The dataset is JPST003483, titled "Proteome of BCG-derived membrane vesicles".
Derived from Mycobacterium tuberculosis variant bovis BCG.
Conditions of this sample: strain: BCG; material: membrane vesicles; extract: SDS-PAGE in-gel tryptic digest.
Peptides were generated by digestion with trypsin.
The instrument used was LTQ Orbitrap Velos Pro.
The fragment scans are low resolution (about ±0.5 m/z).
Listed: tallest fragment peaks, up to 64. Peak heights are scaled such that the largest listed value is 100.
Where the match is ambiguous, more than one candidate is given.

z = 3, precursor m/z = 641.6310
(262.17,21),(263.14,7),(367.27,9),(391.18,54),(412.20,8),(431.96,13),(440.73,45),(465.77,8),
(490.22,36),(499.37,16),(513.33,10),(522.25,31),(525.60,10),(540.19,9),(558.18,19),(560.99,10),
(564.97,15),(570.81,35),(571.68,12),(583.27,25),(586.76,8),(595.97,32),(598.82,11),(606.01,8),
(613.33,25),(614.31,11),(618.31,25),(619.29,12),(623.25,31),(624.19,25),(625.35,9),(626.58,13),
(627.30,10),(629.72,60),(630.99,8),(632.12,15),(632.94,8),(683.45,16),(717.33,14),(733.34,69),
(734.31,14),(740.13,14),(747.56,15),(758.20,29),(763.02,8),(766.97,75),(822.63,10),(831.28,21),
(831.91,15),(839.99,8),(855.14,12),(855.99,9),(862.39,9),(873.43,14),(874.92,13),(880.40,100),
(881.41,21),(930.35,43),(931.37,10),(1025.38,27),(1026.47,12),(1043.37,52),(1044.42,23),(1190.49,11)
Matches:
#1 EDGQQSIDGIFDQVESR (99%)
Modifications: none; Calculated monoisotopic mass: 1921.8654 Da; Precursor error: +3.0 ppm; Matched intensity: 65%; Backbone bonds with an ion: 13 of 16; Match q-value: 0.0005; Source protein: Isocitrate lyase 2 (icl2, Q8VJU4); Organism: Mycobacterium tuberculosis; Order not fixed by the main ion series: E1-D2, G3-Q4, S6-I7
Identified fragments: 262.17 is y2, 367.27 is y6(2+), 391.18 is y3, 412.20 is b4-H2O, 440.73 is y7(2+), 465.77 is b9(2+), 490.22 is y4, 513.33 is b10-H2O(2+), 522.25 is b10(2+), 525.60 is y9(2+), 540.19 is b5-H2O, 558.18 is b5, 583.27 is y10(2+), 586.76 is b11-H2O(2+), 595.97 is b11(2+), 618.31 is y5, 619.29 is y5 13C, 627.30 is b6-H2O, 630.99 is y11-H2O(2+), 683.45 is y12(2+), 717.33 is b13(2+), 733.34 is y6, 734.31 is y6 13C, 747.56 is y13(2+), 766.97 is b14(2+), 839.99 is y15(2+), 862.39 is y7-H2O, 873.43 is b8, 874.92 is b16(2+), 880.40 is y7, 881.41 is y7 13C, 930.35 is b9, 931.37 is b9 13C, 1043.37 is b10, 1044.42 is b10 13C, 1190.49 is b11